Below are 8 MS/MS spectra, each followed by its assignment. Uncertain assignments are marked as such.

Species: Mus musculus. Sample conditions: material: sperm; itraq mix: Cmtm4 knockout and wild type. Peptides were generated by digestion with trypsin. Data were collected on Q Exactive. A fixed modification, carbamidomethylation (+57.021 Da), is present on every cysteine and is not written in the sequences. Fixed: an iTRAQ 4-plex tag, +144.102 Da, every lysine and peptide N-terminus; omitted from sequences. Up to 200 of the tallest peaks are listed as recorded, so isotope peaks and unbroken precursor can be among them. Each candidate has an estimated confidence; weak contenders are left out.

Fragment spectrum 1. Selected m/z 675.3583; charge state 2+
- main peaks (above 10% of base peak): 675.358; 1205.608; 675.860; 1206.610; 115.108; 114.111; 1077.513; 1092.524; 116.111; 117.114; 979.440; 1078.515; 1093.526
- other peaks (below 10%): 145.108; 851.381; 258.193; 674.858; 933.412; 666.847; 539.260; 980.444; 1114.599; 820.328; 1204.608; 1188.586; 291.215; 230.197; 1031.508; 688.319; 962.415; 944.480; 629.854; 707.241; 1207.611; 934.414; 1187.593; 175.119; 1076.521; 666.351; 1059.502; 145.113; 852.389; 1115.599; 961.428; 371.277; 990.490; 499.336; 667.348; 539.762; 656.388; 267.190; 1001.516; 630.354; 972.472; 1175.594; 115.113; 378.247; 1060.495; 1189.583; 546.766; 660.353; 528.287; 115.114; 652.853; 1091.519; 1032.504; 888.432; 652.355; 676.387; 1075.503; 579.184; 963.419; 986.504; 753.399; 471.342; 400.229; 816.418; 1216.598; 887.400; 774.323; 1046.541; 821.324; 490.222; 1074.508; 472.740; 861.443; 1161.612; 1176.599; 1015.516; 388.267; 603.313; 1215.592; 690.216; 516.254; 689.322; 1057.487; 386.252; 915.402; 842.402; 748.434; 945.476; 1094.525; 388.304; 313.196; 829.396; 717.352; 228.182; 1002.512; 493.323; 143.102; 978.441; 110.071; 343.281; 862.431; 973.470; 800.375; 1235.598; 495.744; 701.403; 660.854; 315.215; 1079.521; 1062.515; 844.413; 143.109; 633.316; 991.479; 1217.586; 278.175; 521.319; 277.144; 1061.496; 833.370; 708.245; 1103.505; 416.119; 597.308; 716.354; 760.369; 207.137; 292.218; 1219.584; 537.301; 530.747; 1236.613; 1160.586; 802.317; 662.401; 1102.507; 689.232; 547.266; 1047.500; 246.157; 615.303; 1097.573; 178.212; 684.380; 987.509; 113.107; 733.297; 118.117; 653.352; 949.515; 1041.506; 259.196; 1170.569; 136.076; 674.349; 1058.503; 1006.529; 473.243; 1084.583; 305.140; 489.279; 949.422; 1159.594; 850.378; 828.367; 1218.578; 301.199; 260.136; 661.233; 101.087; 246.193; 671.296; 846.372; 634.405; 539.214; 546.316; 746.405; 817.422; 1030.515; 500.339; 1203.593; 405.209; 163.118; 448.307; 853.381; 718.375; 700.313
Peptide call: LLSQDDQDK
Confidence in the match: doubtful, 35%
Also possible: LLQSDDQDK (doubtful, 5%)
Ions assigned, taking the likeliest candidate: 291.215 y1, 979.440 y7, 490.222 y7++, 1092.524 y8, 546.766 y8++, 258.193 b1, 371.277 b2, 816.418 b6, 944.480 b7, 1059.502 b8, 961.428 y7-H2O, 962.415 y7-NH3, 1074.508 y8-H2O, 1075.503 y8-NH3, 230.197 a1, 343.281 a2, 1031.508 a8, 666.351 precursor-H2O++, 666.847 precursor-NH3++, 675.358 precursor++, 145.108 tag ion, 114.111 reporter ion, 115.108 reporter ion, 115.113 reporter ion, 115.114 reporter ion, 116.111 reporter ion, 117.114 reporter ion, 118.117 reporter ion isotope, 259.196 b1 isotope, 292.218 y1 isotope, 547.266 y8++ isotope, 667.348 precursor-NH3++ isotope, 675.860 precursor++ isotope, 817.422 b6 isotope, 945.476 b7 isotope, 963.419 y7-NH3 isotope, 980.444 y7 isotope, 1032.504 a8 isotope, 1093.526 y8 isotope, 1094.525 y8 2nd isotope

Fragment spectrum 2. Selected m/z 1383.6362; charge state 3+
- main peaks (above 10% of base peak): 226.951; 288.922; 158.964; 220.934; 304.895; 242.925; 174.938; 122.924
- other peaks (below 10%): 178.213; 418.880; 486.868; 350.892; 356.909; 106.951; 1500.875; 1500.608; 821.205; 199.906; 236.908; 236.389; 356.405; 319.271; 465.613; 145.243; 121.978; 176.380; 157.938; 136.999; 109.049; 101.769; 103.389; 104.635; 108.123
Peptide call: no confident match

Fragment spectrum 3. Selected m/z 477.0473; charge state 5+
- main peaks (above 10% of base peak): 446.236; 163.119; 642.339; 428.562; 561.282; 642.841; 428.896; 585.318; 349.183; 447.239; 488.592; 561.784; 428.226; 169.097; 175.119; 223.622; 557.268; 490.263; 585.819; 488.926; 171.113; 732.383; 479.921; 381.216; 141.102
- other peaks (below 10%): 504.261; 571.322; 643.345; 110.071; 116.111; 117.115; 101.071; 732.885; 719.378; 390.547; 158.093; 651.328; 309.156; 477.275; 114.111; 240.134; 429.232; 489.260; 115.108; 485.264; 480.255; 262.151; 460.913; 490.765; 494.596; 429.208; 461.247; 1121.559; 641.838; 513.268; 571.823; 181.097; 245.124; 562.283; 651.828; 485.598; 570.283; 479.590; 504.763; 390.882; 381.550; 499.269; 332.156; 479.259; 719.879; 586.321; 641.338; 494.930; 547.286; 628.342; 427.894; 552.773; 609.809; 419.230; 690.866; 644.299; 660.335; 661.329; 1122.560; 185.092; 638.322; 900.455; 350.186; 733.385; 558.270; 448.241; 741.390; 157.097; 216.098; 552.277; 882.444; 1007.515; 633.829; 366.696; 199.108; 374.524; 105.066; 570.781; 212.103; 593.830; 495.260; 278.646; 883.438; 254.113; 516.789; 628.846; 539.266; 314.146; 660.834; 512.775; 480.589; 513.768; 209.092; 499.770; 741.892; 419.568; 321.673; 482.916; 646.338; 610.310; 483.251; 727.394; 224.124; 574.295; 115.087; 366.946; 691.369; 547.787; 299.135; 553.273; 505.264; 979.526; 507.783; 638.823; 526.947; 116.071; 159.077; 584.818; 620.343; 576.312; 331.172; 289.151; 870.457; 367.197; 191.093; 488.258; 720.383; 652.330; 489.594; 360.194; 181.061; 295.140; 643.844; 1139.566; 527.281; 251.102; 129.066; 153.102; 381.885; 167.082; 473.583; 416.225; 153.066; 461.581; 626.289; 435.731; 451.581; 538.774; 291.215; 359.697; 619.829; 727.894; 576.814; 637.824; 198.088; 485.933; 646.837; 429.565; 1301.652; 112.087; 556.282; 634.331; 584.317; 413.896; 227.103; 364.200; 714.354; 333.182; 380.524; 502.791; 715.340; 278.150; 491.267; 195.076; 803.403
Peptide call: no peptide assigned

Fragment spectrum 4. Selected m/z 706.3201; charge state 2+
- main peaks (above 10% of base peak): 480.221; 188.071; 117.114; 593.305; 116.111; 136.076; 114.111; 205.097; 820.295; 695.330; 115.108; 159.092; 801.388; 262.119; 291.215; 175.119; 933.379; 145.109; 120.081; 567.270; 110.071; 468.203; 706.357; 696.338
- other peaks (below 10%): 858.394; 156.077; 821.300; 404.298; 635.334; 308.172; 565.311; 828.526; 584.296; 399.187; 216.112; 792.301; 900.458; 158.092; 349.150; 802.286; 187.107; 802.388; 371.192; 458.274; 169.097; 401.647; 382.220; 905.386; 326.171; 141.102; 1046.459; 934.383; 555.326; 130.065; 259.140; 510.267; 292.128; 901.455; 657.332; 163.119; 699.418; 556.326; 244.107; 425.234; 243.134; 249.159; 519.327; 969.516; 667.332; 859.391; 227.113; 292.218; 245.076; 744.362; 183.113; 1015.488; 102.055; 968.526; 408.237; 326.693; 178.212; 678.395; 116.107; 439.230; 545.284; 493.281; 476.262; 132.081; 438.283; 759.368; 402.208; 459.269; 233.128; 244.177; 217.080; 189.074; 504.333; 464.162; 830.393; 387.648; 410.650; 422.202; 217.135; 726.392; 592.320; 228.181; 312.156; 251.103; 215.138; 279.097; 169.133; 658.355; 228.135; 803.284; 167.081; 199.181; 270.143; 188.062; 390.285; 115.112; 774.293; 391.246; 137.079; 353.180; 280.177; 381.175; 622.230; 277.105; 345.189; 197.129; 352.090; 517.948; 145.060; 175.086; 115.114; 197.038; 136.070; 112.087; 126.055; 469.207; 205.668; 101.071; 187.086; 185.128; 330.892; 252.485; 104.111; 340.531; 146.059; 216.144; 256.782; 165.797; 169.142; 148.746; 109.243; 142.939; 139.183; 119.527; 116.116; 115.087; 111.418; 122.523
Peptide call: no confident match

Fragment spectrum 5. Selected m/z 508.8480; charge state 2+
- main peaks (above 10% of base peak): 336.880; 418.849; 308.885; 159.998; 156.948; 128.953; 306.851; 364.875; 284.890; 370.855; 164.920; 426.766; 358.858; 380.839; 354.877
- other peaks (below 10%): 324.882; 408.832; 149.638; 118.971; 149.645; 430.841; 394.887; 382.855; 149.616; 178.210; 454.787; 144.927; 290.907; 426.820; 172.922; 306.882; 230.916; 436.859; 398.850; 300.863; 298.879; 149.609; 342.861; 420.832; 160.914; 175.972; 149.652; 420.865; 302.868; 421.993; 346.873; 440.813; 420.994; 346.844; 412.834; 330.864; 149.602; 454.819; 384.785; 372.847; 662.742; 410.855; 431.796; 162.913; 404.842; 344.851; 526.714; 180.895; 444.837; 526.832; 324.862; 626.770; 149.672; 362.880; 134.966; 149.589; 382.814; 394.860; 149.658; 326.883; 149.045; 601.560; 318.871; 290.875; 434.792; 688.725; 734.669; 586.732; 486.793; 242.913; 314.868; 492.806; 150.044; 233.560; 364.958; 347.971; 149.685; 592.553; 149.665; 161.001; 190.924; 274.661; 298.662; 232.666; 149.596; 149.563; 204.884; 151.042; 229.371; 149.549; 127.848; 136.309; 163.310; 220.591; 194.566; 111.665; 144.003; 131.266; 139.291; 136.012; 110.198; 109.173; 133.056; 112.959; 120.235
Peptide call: no reliable match

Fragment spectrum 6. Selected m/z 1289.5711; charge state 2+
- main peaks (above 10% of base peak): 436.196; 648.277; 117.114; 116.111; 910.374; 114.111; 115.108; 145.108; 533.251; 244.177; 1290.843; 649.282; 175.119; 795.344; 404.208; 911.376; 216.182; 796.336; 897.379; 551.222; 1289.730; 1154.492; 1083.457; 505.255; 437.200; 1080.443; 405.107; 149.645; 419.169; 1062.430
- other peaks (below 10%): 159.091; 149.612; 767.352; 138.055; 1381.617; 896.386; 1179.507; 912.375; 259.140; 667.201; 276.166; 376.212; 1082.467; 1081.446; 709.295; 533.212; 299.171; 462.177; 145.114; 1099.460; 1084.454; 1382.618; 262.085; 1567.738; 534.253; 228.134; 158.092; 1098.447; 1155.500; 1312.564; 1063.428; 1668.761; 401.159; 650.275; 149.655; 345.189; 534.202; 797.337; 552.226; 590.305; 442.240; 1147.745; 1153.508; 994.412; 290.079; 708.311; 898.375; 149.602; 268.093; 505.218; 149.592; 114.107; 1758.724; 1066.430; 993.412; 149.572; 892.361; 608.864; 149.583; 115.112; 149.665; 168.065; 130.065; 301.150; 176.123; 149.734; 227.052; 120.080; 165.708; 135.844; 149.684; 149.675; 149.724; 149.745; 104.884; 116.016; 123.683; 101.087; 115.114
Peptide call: no reliable match

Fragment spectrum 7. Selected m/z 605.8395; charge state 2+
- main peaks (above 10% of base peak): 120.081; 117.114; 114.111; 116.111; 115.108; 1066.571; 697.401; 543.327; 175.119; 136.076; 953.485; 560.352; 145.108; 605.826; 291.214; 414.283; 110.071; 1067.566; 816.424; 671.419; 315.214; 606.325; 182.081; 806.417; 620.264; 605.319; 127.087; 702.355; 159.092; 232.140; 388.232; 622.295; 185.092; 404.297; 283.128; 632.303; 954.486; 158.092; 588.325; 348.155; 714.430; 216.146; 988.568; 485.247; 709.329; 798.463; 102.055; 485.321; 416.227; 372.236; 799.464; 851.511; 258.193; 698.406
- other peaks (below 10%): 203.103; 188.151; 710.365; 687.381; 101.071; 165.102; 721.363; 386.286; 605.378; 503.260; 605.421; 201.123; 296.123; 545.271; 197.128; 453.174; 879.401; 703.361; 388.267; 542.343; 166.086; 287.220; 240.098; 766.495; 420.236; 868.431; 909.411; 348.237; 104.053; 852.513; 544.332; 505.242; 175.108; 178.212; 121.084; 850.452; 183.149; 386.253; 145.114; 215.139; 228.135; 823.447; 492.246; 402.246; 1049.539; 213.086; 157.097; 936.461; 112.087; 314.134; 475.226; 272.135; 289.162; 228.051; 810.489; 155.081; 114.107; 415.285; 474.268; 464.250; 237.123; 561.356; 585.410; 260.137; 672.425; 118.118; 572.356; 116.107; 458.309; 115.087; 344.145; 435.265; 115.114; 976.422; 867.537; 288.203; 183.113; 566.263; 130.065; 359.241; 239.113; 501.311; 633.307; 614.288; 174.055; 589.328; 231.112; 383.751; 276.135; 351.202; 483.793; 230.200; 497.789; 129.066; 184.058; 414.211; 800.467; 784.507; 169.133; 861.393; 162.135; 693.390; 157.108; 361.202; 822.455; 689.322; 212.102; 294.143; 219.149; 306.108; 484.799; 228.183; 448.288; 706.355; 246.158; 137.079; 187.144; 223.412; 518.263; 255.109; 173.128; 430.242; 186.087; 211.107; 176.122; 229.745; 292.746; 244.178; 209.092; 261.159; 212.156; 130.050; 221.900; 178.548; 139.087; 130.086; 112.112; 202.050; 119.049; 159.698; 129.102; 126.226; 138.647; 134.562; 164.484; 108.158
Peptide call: no peptide assigned

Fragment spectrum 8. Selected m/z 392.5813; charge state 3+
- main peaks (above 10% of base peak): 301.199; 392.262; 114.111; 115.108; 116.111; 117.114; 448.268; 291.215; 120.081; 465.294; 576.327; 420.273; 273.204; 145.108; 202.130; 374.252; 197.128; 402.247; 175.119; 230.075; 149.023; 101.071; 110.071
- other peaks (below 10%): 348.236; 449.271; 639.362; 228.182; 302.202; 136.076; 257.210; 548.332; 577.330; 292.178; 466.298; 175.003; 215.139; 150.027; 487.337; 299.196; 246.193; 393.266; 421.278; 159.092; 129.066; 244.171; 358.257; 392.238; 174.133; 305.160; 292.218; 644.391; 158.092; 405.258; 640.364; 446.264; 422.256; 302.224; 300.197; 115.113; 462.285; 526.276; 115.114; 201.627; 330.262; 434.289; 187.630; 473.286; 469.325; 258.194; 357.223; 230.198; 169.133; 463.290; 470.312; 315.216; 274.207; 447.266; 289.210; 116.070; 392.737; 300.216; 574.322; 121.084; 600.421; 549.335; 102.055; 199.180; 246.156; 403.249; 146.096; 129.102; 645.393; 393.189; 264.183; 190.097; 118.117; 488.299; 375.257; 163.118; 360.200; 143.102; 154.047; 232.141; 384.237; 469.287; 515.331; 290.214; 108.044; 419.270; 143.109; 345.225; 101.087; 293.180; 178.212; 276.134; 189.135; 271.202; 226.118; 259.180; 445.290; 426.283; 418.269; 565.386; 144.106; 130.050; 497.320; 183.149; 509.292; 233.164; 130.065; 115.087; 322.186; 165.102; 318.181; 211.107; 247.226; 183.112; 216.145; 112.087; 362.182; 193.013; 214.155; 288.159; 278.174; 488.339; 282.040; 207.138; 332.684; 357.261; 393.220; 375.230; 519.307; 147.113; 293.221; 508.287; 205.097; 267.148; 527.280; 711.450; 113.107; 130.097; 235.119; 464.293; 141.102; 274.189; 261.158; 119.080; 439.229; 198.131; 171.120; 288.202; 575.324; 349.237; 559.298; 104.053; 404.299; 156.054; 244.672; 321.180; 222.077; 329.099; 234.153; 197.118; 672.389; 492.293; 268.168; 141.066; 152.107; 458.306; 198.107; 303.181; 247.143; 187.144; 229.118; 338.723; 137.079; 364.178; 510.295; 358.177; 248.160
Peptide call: unknown